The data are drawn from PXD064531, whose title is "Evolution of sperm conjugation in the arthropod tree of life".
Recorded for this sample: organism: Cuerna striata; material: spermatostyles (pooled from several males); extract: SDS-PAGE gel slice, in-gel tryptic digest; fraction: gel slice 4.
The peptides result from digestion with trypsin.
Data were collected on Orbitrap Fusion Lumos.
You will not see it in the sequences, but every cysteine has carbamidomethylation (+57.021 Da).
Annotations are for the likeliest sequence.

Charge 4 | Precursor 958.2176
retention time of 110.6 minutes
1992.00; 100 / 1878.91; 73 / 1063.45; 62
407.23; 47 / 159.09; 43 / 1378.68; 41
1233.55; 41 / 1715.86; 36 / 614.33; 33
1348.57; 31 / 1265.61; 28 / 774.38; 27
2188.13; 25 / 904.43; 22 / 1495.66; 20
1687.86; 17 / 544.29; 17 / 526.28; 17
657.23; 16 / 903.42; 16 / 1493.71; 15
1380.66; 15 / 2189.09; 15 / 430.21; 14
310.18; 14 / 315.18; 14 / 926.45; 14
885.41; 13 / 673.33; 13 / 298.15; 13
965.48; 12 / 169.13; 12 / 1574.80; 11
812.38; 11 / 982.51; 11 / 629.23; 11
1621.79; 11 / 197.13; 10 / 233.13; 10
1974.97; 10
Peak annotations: 310.18 is y_2 | 407.23 is y_3 | 544.29 is y_4 | 673.33 is y_5 | 774.38 is y_6 | 903.42 is y_7 | 1063.45 is y_8 | 1233.55 is y_10 | 1348.57 is y_11 | 1495.66 is y_12 | 614.33 is b_5 | 1715.86 is b_14 | 1878.91 is b_15 | 1992.00 is b_16 | 2188.13 is b_18 | 526.28 is y_4-18 | 885.41 is y_7-18 | 1974.97 is b_16-17 | 1687.86 is a_14 | 169.13 is internal-PV-28 | 197.13 is internal-PV | 315.18 is internal-WK | 430.21 is internal-WKD | 159.09 is immonium W
Top candidate: IAWKDPIENLNFHHYLPVFFDGLCETEHPYK (confidence 99%)
Precursor error: +0.4 ppm; Backbone bonds with an ion: 15 of 30